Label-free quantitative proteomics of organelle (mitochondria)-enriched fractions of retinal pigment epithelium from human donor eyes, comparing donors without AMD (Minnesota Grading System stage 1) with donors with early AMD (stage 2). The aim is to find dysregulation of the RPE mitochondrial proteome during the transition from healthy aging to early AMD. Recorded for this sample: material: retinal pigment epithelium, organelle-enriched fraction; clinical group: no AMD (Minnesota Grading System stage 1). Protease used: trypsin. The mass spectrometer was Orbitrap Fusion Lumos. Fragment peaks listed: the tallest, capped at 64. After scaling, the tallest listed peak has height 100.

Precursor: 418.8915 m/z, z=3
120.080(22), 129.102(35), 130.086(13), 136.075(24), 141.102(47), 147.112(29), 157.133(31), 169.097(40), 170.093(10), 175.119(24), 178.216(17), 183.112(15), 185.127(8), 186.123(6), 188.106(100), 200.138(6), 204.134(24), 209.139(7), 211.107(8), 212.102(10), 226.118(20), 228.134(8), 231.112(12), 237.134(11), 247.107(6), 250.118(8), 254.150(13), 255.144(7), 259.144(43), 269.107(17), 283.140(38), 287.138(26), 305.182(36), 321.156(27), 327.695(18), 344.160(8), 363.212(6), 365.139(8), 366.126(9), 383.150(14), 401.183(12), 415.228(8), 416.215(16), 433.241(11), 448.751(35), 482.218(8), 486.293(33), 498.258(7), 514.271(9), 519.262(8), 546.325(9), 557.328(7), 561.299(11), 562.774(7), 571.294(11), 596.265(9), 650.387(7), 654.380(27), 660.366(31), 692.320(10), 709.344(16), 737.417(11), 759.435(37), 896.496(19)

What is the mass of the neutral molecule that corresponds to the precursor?
By the relation M = (m/z − 1.00728) × 3, M is 1253.653 Da.

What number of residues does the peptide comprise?
The peptide is 11 residues long.

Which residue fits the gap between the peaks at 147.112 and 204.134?
gap=57.022; residue=glycine (G); residue mass=57.021

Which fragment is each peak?
y1 147.112, y2 204.134, y3 305.182, y4 433.241, y5 546.325, y6 660.366, y7 759.435, y8 896.496, y8^2+ 448.751, y9^2+ 514.271, y10^2+ 571.294, b2 228.134, b6 709.344, y1-H2O 129.102, y1-NH3 130.086, y2-H2O 186.123, y4-H2O 415.228, y4-NH3 416.215, y10-NH3^2+ 562.774, b2-NH3 211.107, b6-NH3 692.320, a2 200.138, internal NMH 383.150, internal NMHV 482.218

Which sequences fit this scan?
- LNMHVNIQTGK 99%

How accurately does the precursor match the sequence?
m/z (calc) = 418.8923; error = -1.9 ppm.

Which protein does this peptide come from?
Amyloid beta precursor like protein 2 (APLP2, Q06481), residues 59 to 69.

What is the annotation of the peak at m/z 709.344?
At m/z 709.344 the ion is b6, which denotes the first 6 residues (LNMHVN), charge 1+.

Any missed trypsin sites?
Count: 0.